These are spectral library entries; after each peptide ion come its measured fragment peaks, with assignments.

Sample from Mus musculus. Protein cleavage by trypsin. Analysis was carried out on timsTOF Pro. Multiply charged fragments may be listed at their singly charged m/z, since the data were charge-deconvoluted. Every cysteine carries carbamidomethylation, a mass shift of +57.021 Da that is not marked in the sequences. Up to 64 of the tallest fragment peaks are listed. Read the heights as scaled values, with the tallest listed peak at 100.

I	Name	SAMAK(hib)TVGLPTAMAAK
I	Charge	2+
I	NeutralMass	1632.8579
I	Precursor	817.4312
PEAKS
234.139,1
260.107,2
300.147,1
340.207,1
361.152,4 (b4)
473.245,1
474.233,3 (y5-NH3)
491.267,1 (y5)
548.296,1
552.779,1
563.288,5
575.281,6 (b5)
585.267,2
603.276,2
620.852,1
630.314,1
634.321,4
641.315,2
658.320,2 (b6-H2O)
671.791,2
676.334,2 (b6)
688.433,2
689.364,17 (y7)
703.383,2
716.372,3
718.369,3
732.384,2
747.403,5 (a7)
757.396,6 (b7-H2O)
758.385,2 (b7-NH3)
775.399,4 (b7)
803.443,2
810.888,2
819.439,10
819.899,2
832.425,3 (b8)
859.470,23 (y9)
879.408,1
899.494,1
905.453,1
919.489,10
927.498,1 (b9-H2O)
945.509,4 (b9)
958.537,15 (y10)
1001.529,5
1006.516,1
1017.989,1
1032.575,3
1059.582,14 (y11)
1161.623,4
1246.715,1
1273.713,6 (y12)
1326.751,2 (y13-H2O)
1344.734,5 (y13)
1375.748,4
1422.703,2
1475.801,2 (y14)
1503.806,3
1599.799,4
1615.855,10
1617.749,2
1632.668,5
1633.841,100
1638.902,2
//
Assignment confidence: 0.90